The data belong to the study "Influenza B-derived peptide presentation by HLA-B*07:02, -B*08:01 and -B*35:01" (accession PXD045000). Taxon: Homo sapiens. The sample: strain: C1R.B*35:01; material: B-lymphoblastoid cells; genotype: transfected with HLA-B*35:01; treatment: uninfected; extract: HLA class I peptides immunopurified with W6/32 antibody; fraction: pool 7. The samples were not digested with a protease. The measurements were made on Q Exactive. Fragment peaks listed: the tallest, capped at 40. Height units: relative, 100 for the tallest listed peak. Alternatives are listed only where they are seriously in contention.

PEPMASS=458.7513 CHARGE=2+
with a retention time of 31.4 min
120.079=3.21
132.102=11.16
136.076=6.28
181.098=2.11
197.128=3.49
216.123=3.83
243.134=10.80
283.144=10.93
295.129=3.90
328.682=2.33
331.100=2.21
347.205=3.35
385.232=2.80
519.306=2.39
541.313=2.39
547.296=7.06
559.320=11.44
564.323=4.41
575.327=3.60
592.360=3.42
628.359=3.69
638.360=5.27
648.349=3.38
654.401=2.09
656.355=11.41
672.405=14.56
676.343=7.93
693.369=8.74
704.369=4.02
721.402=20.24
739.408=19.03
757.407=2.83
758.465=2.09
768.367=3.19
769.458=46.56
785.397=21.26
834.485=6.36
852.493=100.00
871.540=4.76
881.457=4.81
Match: M(+15.99)PIRAAEL (very strong, 99%)
Modified residues: oxidation on M1
Elemental formula: C39H69N11O12S
Monoisotopic mass: 915.4848 Da
Error: +3.6 ppm
Bond coverage: 5 of 7
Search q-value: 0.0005
Observed mass: 915.488 Da
Order not shown by the fragments: R4-A6
Fragment annotation: 132.102 = y1, 181.098 = b2-CH4SO, 243.134 = y2-H2O, 328.682 = b6(2+), 385.232 = y7(2+), 541.313 = y5-H2O, 559.320 = y5, 592.360 = b6-CH4SO, 628.359 = a6, 638.360 = PIRAAE internal, 656.355 = b6, 672.405 = y6, 721.402 = b7-CH4SO, 757.407 = a7, 768.367 = b7-NH3, 769.458 = y7, 785.397 = b7